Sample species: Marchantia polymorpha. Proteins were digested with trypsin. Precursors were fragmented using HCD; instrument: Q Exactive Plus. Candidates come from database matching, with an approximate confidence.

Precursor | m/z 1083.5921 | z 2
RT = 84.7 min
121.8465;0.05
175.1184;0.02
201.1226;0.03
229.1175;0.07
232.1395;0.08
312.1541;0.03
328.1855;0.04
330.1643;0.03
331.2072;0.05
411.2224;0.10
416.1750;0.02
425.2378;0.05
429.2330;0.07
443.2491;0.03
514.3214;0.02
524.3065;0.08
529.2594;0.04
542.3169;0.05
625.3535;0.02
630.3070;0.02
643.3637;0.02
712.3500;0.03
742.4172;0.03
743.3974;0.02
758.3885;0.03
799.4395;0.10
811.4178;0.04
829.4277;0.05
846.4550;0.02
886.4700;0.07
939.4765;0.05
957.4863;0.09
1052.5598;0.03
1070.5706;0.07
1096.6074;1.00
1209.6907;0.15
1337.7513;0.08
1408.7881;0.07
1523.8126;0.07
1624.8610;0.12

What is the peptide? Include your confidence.
VEVTITDAQIPLSGPQSVVGR
Confidence in the match: high, 99%

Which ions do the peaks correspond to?
y11 1096.6074, y12 1209.6907, y16 1624.8610, b4-18 411.2224, y8 799.4395, b9 957.4863, y13 1337.7513, y2 232.1395, b5-18 524.3065, b10 1070.5706, b2 229.1175, b4 429.2330, y9 886.4700, y15 1523.8126, y14 1408.7881, b9-18 939.4765, b5 542.3169, y3 331.2072, b8 829.4277, b8-18 811.4178, b3 328.1855, y7 742.4172, int EVT 330.1643, b7 758.3885, b10-18 1052.5598, int EVTI 443.2491, a2 201.1226, int EVT-18 312.1541, a5 514.3214, b6-18 625.3535, b6 643.3637, y1 175.1184, int TDAQ 416.1750

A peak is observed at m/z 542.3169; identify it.
The ion b5 gives the peak at m/z 542.3169; it corresponds to the first 5 residues (VEVTI), charge 1+.

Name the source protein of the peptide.
Superoxide dismutase [Cu-Zn] (AXG93_1335s1460, A0A176W6N8), residues 98 to 118; it is shared, with other genes numbering 1.

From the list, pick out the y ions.
y1, y2, y3, y7, y8, y9, y11, y12, y13, y14, y15 and y16.

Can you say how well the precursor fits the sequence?
theoretical_mz=1083.5919; error=+0.2 ppm.